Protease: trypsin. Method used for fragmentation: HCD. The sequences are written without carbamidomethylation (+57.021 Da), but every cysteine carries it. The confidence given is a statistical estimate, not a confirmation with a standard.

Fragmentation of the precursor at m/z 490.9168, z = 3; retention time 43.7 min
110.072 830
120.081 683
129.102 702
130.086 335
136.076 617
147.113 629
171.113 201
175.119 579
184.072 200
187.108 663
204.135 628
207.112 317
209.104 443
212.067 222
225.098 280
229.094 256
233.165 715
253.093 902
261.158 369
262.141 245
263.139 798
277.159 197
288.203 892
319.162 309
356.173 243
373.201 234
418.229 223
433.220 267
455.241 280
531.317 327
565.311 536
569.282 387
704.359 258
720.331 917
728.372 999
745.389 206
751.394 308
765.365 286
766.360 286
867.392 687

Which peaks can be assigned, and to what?
147.113: y1+
704.359: y6+
209.104: b2+
356.173: b3+
455.241: b4+
569.282: b5+
129.102: y1-H2O+
130.086: y1-NH3+
110.072: imm H
120.081: imm F

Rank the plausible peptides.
{"HAFVNPTENSQVK": "very high, 99%"}

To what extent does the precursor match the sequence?
The deviation from the calculated m/z of 490.9160 is +1.5 ppm.

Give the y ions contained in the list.
y1 and y6.

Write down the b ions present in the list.
b2, b3, b4 and b5.